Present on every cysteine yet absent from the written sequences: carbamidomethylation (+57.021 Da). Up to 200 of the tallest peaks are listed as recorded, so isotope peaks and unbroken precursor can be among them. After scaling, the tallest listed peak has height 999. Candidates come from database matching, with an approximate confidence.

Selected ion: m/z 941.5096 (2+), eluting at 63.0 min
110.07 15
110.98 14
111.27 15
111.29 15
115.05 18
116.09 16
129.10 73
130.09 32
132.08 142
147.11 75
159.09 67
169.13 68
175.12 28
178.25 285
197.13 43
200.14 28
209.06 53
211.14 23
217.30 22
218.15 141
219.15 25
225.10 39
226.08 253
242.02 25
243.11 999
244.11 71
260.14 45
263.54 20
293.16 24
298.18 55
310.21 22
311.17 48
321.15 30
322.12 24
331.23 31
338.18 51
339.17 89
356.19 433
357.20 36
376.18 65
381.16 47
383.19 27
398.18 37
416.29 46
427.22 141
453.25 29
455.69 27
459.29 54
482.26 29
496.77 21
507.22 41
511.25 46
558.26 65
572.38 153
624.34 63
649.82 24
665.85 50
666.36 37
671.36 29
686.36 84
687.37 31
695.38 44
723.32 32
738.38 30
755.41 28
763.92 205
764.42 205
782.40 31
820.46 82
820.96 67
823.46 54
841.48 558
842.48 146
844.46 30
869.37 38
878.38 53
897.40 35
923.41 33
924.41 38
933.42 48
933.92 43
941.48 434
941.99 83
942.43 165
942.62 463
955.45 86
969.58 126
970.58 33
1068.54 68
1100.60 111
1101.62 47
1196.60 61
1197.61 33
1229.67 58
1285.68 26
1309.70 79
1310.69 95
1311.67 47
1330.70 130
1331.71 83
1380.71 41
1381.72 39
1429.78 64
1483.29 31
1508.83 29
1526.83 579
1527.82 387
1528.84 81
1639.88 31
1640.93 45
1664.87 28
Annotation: y1 = 147.11 | y2 = 218.15 | y3 = 331.23 | y5 = 459.29 | y6 = 572.38 | y9 = 841.48 | y10 = 969.58 | y11 = 1100.60 | y12 = 1229.67 | y13 = 1330.70 | y13^2 = 665.85 | y14 = 1429.78 | y15 = 1526.83 | y15^2 = 763.92 | y16^2 = 820.46 | b2 = 243.11 | b3 = 356.19 | b4 = 453.25 | b7 = 782.40 | b16 = 1664.87 | y1-H2O = 129.10 | y1-NH3 = 130.09 | y2-H2O = 200.14 | y9-H2O = 823.46 | y15-H2O = 1508.83 | y15-NH3^2 = 755.41 | b2-H2O = 225.10 | b2-NH3 = 226.08 | b3-H2O = 338.18 | b3-NH3 = 339.17 | int. PV-CO = 169.13 | int. PV = 197.13 | int. LP = 211.14 | int. MK = 260.14 | int. PVT = 298.18 | int. LPV = 310.21 | int. MKP = 357.20 | int. PGDI = 383.19 | int. PVTE = 427.22 | int. PGDIGA = 511.25 | int. PVTEM = 558.26 | int. PVTEMK = 686.36 | y2 M+1 = 219.15 | b2 M+1 = 244.11 | y15^2 M+1 = 764.42 | y16^2 M+1 = 820.96 | y9 M+1 = 842.48 | y11 M+1 = 1101.62 | y13 M+1 = 1331.71 | y15 M+1 = 1527.82 | y15 M+2 = 1528.84
Top hit: NQLPVTEMKPGDIGAIAK
How sure: 99%
Mods: none
Molecular formula: C82H140N22O26S
Calculated monoisotopic mass: 1881.0030 Da
Mass error: +0.9 ppm
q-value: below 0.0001

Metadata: Source organism: Moorella thermoacetica ATCC 39073. Conditions of this sample: strain: ATCC 39073. Cleavage enzyme: trypsin. Fragmentation was carried out by HCD, with Orbitrap Fusion Lumos as the instrument.